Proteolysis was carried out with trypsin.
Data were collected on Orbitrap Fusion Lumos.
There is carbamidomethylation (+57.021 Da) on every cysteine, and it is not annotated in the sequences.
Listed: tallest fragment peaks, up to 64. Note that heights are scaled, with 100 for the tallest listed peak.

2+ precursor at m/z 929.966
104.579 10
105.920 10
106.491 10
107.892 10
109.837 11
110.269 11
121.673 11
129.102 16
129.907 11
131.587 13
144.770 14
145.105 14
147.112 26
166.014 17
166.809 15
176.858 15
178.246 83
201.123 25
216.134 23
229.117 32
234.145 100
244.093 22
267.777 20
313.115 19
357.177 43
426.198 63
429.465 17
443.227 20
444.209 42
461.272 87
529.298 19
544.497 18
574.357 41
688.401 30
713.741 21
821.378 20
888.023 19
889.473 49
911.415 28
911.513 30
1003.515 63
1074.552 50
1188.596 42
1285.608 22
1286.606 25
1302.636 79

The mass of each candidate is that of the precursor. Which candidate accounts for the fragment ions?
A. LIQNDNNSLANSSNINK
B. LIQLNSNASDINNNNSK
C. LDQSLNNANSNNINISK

Pick C, LDQSLNNANSNNINISK.

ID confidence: confident
Peaks accounted for: y2 234.145 | y4 461.272 | y12 1302.636 | y9 1003.515 | b4-18 426.198 | y10 1074.552 | y8 889.473 | b3 357.177 | y11 1188.596 | b4 444.209 | y5 574.357 | b2 229.117 | y6 688.401 | y1 147.112 | a2 201.123 | y12-17 M+1 1286.606 | y2-18 216.134 | y12-17 1285.608 | int(DQ) 244.093 | int(QSLN) 443.227 | y1-18 129.102